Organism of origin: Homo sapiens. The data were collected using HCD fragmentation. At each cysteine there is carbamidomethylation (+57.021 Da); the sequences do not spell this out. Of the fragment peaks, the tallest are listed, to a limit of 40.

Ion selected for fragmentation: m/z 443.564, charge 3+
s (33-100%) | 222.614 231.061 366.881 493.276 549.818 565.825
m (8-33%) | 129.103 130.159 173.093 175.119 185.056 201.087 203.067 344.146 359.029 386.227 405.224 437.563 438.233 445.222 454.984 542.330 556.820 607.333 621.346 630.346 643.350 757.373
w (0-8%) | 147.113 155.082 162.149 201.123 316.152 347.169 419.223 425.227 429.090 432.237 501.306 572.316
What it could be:
  DDLVDKAKPGDR	99%
PTMs: none
Calculated mass: 1327.6732 Da
Intensity explained: 58%
Bonds covered: 9 of 11
Source protein: DNA replication licensing factor MCM3 (MCM3, P25205)
Measured neutral mass: 1327.670 Da
Fragment ions:
y1 +R 175.12
y3 +GD 347.17
y4^2 +P 222.61
y5 +K 572.32
y6 +A 643.35
y7^2 +K 386.23
y9^2 +VD 493.28
y10^2 +L 549.82
y10^3 366.88
y11^2 +D 607.33
y11^3 405.22
b2 +DD 231.06
b3 +L 344.15
b7 757.37
a2 203.07
a3 316.15
p-H2O^3 437.56
internal PG 155.08